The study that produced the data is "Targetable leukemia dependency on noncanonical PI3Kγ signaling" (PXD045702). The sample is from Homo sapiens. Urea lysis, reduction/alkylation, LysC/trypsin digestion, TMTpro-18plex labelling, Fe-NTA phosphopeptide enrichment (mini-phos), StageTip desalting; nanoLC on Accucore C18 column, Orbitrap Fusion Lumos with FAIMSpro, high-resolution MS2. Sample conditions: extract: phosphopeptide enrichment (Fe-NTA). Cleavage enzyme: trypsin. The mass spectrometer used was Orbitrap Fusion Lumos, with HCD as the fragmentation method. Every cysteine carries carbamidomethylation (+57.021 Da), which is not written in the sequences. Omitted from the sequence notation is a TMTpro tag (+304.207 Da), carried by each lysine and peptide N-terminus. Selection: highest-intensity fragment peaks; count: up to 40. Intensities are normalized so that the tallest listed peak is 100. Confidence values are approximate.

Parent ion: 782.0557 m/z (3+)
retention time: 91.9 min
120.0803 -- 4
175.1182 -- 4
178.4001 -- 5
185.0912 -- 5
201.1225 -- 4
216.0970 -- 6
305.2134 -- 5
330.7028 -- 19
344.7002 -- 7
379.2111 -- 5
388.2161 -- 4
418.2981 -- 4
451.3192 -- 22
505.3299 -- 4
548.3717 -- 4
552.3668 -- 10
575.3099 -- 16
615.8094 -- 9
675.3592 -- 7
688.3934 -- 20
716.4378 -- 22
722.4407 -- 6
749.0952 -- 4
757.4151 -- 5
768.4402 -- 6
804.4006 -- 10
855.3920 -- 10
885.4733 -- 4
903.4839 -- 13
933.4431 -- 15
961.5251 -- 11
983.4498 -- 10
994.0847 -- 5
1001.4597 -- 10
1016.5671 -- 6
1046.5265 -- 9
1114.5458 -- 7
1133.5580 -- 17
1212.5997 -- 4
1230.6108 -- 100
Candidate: SNS(ph)ISQIPSLEEMQQLR (60%); else S(ph)NSISQIPSLEEMQQLR (40%)
Neutral mass: 2343.145 Da
Fragment annotation for the leading candidate:
  175.1182 y1 +R
  675.3592 y5
  804.4006 y6 +E
  933.4431 y7 +E
  1046.5265 y8 +L
  1133.5580 y9 +S
  1230.6108 y10 +P
  615.8094 y10^2+
  1001.4597 b6
  1114.5458 b7 +I
  1212.5997 y10-18
  575.3099 b3-98
  688.3934 b4-98
  855.3920 b5-18
  903.4839 b6-98
  983.4498 b6-18
  1016.5671 b7-98
  185.0912 int. PS
  201.1225 int. IS
  216.0970 int. SQ
  305.2134 whole tag